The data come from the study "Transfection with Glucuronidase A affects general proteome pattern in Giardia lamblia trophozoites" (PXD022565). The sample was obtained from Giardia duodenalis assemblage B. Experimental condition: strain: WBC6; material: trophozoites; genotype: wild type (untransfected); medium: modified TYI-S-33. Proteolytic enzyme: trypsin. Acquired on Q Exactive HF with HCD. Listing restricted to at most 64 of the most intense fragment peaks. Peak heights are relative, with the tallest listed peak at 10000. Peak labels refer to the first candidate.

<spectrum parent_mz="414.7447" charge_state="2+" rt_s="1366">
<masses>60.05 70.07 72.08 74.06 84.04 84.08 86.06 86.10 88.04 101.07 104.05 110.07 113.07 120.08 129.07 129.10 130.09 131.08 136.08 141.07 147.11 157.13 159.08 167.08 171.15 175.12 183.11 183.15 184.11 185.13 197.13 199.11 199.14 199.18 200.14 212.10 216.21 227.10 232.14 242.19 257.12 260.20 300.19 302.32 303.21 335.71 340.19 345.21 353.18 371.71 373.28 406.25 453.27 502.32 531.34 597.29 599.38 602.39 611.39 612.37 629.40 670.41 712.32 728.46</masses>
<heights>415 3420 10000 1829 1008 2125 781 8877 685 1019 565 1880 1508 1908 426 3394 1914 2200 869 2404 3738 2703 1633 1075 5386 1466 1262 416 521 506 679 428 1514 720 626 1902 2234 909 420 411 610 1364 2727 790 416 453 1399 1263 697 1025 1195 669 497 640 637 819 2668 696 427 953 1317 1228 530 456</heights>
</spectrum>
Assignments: 70.07: Imm-P, 74.06: Imm-T, 84.04: Imm-E-H2O, 84.08: Imm-K-NH3, 86.10: Imm-L/I, 129.10: y1-H2O, 130.09: y1-NH3, 131.08: a2, 141.07: b2-H2O, 147.11: y1, 159.08: b2, 212.10: b3-H2O, 242.19: y2-H2O, 260.20: y2, 300.19: y5^2, 335.71: y6^2, 340.19: internal-PEL, 373.28: y3, 453.27: internal-PELL, 502.32: y4, 599.38: y5, 670.41: y6
Possible sequences:
  GTAPELLK, secure
Mods: none
Chemical formula: C37H65N9O12
Theoretical neutral mass: 827.4753 Da
Mass error: -0.5 ppm
Matched intensity: 47%
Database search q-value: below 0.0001
Neutral mass: 827.475 Da
Stretches of unproven order: G1-T2